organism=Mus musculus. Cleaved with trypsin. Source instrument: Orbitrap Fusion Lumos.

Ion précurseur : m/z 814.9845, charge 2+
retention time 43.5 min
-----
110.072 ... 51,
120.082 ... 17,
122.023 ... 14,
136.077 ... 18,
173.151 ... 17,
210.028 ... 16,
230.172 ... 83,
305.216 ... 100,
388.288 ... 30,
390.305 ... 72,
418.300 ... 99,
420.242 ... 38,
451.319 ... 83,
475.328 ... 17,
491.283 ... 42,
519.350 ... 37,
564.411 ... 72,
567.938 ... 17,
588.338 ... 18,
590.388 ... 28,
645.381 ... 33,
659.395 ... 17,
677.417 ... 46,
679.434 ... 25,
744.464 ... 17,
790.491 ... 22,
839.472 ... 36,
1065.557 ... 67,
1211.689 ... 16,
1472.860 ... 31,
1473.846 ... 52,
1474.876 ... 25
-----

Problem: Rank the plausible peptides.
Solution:
  (tmtpro)-ITASLC(cam)DLK(tmtpro) [almost certain]

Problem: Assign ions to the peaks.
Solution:
305.216 → cleaved tag
418.300 → b1
451.319 → y1
564.411 → y2
390.305 → a1
1065.557 → b7
677.417 → b4
420.242 → y4++
519.350 → b2
839.472 → y4
590.388 → b3
679.434 → y3
790.491 → b5
659.395 → b4-H2O

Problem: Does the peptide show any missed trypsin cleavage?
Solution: Missed cleavages: none.

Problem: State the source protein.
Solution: Hydroxymethylglutaryl-CoA synthase, cytoplasmic (Hmgcs1, Q8JZK9), residues 401 to 409.

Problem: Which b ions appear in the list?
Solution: b1, b2, b3, b4, b5 and b7.

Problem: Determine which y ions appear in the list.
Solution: y1, y2, y3 and y4.